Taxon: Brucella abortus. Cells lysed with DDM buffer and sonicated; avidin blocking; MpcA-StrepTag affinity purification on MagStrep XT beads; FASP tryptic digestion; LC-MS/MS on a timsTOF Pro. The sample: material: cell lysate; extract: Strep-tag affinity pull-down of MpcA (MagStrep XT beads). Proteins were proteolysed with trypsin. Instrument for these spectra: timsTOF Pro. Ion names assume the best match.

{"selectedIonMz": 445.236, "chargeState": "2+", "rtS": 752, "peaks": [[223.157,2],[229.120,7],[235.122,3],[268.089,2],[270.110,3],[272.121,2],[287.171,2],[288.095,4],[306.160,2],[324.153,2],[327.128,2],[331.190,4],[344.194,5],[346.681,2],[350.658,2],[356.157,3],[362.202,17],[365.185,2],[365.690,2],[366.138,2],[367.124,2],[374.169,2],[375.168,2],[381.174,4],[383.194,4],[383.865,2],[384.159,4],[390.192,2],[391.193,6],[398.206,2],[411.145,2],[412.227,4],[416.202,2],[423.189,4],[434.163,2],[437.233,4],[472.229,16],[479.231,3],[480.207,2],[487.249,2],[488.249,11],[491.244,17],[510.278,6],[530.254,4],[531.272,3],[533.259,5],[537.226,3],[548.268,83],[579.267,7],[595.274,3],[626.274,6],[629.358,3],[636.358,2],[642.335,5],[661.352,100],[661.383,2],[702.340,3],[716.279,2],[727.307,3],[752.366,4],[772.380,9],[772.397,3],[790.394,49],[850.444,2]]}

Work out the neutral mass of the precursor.
The expression (m/z − 1.00728) × 2 evaluates to 888.457 Da.

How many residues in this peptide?
Number of residues: 9.

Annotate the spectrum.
{"229.120": "b2+", "287.171": "y3-H2O+", "344.194": "y4-H2O+", "362.202": "y4+", "491.244": "y5+", "530.254": "y6-H2O+", "548.268": "y6+", "661.352": "y7+", "772.380": "y8-H2O+", "790.394": "y8+"}

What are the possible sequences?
{"VELGEGSAK": "almost certain"}

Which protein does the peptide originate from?
Electron transfer flavoprotein subunit beta (etfB, Q57AT3), residues 146 to 154.

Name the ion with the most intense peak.
At m/z 661.352: y7+, corresponding to the last 7 residues (LGEGSAK), charge 1+.

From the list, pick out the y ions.
y4, y5, y6, y7 and y8.

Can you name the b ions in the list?
b2.